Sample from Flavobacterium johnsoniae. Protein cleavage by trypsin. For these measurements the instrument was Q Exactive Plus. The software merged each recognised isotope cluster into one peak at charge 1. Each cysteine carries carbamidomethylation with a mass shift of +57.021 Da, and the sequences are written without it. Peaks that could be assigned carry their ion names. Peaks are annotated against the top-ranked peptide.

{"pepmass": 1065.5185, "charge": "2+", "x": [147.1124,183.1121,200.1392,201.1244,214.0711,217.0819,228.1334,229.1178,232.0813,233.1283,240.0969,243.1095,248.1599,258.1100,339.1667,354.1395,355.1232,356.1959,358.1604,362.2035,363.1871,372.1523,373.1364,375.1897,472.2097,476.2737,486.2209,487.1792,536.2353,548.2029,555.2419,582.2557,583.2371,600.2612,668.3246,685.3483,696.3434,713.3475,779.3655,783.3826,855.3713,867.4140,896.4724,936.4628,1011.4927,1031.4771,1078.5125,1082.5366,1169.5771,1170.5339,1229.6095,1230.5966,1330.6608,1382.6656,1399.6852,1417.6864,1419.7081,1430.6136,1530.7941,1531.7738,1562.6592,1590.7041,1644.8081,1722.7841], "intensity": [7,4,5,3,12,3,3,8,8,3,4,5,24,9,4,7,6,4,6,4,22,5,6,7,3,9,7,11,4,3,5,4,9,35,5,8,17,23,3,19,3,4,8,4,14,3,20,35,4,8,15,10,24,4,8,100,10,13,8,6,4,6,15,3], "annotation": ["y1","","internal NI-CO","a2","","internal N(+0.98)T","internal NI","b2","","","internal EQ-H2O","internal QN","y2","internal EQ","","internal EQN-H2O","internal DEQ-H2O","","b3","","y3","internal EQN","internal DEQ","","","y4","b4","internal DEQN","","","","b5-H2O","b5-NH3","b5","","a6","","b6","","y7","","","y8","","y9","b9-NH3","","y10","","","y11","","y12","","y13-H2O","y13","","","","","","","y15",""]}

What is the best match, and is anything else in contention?
1. LDEQNISTFADLSGYIN(+0.98)TK - 0.99